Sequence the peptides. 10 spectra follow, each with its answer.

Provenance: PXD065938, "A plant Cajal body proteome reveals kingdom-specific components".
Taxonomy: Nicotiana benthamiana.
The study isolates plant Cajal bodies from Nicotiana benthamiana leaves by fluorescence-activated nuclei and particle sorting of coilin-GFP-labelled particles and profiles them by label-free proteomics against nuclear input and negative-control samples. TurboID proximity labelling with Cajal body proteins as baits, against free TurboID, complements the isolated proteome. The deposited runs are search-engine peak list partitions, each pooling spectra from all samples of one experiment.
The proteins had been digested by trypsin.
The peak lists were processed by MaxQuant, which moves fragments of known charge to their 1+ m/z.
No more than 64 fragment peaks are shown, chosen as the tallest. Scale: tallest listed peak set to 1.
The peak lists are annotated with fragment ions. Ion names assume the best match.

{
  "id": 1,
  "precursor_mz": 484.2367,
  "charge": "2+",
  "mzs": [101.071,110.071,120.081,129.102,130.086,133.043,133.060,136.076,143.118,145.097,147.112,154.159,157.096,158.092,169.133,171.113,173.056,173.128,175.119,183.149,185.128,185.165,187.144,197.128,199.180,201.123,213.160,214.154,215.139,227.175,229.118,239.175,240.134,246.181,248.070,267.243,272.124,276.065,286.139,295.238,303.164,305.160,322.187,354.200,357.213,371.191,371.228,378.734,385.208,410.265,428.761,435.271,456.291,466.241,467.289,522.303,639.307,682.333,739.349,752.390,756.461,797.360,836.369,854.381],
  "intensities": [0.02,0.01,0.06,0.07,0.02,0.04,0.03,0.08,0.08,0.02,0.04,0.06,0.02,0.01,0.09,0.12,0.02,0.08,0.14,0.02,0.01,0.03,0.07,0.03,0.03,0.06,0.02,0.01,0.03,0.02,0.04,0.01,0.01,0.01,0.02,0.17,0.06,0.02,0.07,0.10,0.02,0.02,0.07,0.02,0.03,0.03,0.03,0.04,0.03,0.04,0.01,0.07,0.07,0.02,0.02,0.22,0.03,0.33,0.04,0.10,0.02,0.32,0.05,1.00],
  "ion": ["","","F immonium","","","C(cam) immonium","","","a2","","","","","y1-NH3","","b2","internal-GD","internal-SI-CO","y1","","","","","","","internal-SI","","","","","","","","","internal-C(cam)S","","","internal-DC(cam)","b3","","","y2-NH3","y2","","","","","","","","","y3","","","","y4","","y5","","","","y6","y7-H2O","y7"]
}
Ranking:
1. LGDC(cam)SIFR [almost certain, 99%]
Modified residues: carbamidomethylation on C4 | Calculated mass: 966.4593 Da | Precursor error: -0.5 ppm | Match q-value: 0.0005

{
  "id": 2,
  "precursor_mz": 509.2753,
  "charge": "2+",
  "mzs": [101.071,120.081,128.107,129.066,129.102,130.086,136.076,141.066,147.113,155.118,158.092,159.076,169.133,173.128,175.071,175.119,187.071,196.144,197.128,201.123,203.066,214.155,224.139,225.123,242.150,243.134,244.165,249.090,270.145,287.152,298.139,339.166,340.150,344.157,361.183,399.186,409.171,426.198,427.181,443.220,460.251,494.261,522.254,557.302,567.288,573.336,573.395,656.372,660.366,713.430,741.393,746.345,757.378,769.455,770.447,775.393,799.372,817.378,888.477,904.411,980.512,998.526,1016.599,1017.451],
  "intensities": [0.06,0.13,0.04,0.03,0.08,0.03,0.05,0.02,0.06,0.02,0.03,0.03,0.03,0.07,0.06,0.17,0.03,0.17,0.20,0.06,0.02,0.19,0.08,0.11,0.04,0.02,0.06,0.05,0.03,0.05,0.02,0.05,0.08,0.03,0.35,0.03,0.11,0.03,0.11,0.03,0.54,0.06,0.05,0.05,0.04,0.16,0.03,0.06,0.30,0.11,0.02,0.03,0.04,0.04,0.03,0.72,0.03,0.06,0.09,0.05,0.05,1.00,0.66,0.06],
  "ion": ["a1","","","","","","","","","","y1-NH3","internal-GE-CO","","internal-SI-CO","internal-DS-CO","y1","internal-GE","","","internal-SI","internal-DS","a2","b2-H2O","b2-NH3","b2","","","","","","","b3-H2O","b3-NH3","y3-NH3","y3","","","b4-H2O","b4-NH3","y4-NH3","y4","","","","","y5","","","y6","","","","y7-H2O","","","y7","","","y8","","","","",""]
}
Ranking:
1. QLDSIVGER as its M+1 isotope [highly likely, 90%]
Modified residues: none | Calculated mass: 1015.5298 Da

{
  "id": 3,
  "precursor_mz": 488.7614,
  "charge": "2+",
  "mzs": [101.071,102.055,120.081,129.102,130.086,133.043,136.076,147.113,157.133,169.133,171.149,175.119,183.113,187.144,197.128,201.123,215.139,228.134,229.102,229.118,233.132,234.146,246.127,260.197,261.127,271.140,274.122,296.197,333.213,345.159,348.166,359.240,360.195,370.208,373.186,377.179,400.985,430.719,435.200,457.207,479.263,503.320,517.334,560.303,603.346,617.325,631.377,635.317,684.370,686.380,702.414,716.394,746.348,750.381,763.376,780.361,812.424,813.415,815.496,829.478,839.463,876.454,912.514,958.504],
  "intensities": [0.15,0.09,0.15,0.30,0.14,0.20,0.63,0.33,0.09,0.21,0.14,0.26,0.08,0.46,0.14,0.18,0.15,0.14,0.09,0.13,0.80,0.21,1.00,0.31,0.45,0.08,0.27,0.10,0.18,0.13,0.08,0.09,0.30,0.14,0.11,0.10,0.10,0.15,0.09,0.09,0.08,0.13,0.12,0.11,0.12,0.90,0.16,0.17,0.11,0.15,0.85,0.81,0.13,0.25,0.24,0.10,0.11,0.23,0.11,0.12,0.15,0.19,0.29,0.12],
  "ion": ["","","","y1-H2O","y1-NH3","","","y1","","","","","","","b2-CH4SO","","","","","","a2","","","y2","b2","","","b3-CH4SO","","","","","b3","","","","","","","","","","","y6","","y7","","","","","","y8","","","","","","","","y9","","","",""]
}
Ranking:
1. M(ox)LVGGAGDIK [almost certain, 99%]
Modified residues: oxidation on M1 | Calculated mass: 975.5059 Da | Precursor error: +2.4 ppm | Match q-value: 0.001

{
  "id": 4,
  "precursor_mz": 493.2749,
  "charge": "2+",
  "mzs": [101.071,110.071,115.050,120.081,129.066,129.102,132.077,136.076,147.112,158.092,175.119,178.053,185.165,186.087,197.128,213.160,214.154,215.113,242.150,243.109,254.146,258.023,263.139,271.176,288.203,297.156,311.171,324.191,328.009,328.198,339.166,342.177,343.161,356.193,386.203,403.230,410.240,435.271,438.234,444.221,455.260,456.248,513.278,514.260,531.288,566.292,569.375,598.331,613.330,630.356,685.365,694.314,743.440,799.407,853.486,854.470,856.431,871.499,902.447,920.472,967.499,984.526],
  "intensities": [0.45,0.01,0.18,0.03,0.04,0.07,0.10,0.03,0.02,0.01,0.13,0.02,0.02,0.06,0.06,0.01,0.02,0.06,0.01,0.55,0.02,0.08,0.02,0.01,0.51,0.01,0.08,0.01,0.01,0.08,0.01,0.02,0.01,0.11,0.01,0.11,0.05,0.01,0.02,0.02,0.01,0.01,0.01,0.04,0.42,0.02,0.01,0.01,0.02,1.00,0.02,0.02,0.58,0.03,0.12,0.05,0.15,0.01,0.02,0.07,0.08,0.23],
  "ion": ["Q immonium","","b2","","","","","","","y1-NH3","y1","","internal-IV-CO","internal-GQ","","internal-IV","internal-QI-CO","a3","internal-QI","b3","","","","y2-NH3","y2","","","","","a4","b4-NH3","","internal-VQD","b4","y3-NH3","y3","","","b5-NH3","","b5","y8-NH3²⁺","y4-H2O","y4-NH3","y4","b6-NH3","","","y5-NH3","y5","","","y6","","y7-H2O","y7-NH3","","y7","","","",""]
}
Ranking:
1. GGQIVQDIR [almost certain, 99%]
Modified residues: none | Calculated mass: 984.5352 Da | Precursor error: +0.0 ppm | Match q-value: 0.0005

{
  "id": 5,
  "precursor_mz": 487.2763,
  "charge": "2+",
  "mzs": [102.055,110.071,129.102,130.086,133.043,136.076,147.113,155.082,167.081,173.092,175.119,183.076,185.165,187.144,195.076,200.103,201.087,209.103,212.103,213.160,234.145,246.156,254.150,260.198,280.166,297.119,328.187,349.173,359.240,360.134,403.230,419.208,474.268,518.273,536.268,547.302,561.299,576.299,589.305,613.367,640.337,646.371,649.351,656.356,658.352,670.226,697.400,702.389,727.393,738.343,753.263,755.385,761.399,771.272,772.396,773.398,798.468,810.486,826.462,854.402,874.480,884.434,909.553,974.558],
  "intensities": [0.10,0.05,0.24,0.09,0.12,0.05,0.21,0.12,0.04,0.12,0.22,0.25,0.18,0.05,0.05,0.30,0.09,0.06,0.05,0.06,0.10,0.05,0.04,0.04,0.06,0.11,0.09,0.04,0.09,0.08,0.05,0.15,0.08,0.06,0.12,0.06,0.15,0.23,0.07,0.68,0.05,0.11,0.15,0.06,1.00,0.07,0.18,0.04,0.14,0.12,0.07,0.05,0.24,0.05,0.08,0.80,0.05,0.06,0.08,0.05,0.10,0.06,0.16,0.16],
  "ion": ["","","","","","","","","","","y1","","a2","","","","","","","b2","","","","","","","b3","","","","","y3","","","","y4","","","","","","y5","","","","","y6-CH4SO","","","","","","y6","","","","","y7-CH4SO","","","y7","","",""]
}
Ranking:
1. VLDVKPM(ox)R [highly likely, 90%]
Modified residues: oxidation on M7 | Calculated mass: 972.5426 Da | Precursor error: -4.7 ppm | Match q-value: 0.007

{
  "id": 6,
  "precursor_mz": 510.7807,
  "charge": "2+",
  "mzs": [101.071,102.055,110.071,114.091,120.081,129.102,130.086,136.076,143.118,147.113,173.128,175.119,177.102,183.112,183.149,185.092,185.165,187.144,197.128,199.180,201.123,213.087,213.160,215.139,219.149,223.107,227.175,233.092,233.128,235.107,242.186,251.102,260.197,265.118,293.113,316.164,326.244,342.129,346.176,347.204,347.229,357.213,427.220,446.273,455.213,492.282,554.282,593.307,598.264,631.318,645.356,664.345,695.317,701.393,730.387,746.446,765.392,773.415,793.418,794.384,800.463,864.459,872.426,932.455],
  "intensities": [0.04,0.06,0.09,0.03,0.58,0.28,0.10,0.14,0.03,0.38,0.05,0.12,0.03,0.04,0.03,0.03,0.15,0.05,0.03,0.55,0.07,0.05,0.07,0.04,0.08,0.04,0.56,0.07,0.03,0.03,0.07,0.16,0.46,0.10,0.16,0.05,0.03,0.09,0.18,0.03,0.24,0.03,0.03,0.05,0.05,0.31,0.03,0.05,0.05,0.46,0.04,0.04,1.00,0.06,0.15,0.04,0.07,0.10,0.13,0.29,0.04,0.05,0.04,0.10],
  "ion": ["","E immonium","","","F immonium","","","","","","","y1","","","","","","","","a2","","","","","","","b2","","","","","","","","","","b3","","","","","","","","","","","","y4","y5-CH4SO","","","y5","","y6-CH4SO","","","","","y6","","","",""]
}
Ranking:
1. LIVPFEM(ox)R [highly likely, 95%]
Modified residues: oxidation on M7 | Calculated mass: 1019.5474 Da | Precursor error: -0.5 ppm | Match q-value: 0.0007

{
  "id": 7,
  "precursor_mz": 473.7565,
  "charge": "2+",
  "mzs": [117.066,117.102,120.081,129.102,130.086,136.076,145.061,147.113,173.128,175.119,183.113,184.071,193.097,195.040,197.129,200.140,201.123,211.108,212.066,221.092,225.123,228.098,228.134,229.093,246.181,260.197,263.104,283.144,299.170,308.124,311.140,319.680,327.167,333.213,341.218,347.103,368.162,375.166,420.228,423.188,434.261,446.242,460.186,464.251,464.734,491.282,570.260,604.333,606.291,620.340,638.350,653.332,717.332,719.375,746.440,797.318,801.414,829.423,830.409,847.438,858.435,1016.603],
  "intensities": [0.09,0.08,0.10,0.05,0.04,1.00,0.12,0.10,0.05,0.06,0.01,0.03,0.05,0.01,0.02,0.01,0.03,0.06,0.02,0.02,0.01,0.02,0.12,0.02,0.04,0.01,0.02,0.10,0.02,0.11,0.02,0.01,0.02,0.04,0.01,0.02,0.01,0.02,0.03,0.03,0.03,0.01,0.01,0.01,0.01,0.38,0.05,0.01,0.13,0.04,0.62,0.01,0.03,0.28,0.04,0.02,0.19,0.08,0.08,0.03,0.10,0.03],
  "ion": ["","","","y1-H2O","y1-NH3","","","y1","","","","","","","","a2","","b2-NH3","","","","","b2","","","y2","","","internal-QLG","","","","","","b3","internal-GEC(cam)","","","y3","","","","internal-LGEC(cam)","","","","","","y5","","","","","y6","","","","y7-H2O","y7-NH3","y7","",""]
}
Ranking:
1. VQLGEC(cam)LK [almost certain, 99%]
Modified residues: carbamidomethylation on C6 | Calculated mass: 945.4954 Da | Precursor error: +3.3 ppm | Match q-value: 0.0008

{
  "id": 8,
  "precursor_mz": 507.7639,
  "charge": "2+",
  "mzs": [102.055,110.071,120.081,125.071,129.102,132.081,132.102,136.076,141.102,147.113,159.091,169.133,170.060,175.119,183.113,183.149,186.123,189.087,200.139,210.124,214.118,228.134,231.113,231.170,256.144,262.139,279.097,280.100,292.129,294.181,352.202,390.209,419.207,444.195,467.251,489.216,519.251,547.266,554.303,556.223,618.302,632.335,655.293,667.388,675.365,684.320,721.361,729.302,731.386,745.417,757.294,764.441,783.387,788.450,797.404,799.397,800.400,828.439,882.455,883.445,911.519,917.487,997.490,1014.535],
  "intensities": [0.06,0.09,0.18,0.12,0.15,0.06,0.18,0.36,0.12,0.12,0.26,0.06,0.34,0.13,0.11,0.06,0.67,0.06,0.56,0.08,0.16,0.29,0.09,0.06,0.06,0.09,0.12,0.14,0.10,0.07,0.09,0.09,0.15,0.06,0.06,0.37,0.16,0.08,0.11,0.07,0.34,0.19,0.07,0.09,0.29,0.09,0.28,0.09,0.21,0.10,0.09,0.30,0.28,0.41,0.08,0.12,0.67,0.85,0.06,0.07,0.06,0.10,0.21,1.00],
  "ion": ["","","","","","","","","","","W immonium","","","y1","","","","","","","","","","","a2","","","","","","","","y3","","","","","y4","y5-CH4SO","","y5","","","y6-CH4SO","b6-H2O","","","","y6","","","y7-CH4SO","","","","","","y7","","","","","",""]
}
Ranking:
1. WPLAQPM(ox)R [almost certain, 99%]
Modified residues: oxidation on M7 | Calculated mass: 1013.5117 Da | Precursor error: +1.6 ppm | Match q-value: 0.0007

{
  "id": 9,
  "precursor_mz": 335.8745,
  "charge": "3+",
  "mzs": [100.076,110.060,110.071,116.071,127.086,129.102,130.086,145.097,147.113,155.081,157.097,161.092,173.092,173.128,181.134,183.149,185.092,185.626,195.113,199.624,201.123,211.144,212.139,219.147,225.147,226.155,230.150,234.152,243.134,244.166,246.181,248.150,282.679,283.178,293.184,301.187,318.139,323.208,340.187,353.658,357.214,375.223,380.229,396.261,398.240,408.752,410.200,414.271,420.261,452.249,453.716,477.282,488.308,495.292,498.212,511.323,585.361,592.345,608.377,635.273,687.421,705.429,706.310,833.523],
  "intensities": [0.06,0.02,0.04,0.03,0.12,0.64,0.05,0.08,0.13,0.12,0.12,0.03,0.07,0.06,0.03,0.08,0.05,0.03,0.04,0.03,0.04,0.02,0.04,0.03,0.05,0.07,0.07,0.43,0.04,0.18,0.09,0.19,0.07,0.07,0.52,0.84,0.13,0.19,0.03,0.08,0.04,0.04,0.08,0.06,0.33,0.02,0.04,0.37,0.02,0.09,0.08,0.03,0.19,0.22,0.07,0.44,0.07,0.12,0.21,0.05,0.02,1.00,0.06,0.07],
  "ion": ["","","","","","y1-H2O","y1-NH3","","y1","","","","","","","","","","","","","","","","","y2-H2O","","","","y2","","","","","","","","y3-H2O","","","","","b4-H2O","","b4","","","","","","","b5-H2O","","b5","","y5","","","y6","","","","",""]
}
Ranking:
1. NGILPVAPPK [highly likely, 90%]
Modified residues: none | Calculated mass: 1004.6019 Da | Precursor error: -0.2 ppm | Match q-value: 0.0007

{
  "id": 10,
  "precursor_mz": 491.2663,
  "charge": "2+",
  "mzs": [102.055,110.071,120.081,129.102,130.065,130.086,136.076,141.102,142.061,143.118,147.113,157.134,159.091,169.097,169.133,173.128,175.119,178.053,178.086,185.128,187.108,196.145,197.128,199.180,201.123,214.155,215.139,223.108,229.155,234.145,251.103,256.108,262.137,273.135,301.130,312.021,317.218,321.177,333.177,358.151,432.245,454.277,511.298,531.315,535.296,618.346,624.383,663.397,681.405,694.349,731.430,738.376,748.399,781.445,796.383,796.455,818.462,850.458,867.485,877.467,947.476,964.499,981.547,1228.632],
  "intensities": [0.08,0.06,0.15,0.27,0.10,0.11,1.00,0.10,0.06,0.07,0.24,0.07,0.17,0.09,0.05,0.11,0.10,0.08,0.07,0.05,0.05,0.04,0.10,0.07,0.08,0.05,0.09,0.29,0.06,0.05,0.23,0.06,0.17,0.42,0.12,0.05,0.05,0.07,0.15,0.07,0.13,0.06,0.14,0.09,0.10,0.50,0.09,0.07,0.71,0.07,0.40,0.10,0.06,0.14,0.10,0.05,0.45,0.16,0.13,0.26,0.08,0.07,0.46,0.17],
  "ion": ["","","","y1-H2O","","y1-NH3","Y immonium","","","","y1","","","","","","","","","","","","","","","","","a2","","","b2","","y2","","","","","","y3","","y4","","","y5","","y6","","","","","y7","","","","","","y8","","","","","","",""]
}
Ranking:
1. YSISVVADK [almost certain, 99%]
Modified residues: none | Calculated mass: 980.5179 Da | Precursor error: +0.2 ppm | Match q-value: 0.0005